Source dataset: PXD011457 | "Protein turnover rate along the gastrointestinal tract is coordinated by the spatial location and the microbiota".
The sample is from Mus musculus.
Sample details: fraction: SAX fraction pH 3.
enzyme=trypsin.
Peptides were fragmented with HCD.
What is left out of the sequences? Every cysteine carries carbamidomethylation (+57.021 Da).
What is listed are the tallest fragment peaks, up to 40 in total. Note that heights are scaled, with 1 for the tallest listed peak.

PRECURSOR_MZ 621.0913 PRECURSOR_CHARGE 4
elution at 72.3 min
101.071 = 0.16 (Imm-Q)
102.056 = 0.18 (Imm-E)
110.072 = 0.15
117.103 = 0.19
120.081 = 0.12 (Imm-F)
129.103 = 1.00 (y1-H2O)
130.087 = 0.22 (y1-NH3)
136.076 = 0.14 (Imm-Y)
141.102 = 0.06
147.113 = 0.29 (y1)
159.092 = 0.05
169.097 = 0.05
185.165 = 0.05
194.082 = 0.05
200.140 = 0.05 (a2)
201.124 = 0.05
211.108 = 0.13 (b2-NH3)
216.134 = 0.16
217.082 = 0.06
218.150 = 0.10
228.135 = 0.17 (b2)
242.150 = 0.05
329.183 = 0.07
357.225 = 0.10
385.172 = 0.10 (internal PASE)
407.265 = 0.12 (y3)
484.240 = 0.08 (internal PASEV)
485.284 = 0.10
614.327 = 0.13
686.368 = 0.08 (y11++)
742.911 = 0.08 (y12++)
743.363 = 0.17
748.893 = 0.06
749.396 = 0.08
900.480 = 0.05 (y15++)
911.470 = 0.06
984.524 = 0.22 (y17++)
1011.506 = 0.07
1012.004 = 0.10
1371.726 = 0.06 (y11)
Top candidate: VQASKPASEVISEYSRKVDFLK
Certainty: strong, 90%
Elemental formula: C111H181N29O35
Calculated monoisotopic mass: 2480.3275 Da
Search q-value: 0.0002
Source protein: Vesicle transport protein USE1 (Use1, Q9CQ56)
Location: 59-80
Organism: Mus musculus
Order taken from the database: V1-Q2, A3-K5, P6-A7, S8-V10, S12-D19, F20-L21